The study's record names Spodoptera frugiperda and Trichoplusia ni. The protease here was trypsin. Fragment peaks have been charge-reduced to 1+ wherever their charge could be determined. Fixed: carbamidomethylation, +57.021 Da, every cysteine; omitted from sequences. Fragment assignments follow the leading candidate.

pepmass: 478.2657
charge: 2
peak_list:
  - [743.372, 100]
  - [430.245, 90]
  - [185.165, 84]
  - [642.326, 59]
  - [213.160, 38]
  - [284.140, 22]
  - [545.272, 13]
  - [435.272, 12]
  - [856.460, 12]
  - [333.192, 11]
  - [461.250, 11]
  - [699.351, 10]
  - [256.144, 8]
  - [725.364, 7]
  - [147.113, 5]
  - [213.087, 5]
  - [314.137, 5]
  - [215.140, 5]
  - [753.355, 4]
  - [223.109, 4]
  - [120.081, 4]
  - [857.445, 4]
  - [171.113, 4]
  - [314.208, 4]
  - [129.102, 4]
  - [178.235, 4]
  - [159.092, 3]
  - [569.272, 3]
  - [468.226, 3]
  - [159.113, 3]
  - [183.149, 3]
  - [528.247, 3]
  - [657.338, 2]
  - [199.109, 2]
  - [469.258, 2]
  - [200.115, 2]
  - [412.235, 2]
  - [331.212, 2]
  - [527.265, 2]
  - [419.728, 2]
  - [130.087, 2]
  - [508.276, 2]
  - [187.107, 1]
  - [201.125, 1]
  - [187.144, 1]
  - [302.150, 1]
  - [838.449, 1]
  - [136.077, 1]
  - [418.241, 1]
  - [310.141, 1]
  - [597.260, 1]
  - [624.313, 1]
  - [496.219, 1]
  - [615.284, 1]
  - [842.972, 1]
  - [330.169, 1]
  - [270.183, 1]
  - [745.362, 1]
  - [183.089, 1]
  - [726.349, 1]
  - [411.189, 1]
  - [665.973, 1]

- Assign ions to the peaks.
  147.11 (y1) | 333.19 (y2) | 430.25 (y3) | 545.27 (y4) | 642.33 (y5) | 743.37 (y6) | 856.46 (y7) | 213.16 (b2) | 314.21 (b3) | 129.10 (y1-H2O) | 130.09 (y1-NH3) | 412.24 (y3-H2O) | 527.27 (y4-H2O) | 528.25 (y4-NH3) | 624.31 (y5-H2O) | 725.36 (y6-H2O) | 726.35 (y6-NH3) | 838.45 (y7-H2O) | 419.73 (y7-H2O++) | 508.28 (b5-H2O) | 185.17 (a2) | 469.26 (parent-H2O++) | 171.11 (internal TP-CO) | 187.14 (internal IT-CO) | 199.11 (internal TP) | 213.09 (internal PD) | 215.14 (internal IT) | 256.14 (internal PW-CO) | 284.14 (internal PW) | 310.14 (internal PDP) | 314.14 (internal TPD) | 411.19 (internal TPDP) | 496.22 (internal PDPW) | 159.09 (imm W)

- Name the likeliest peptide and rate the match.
  VITPDPWK [confident]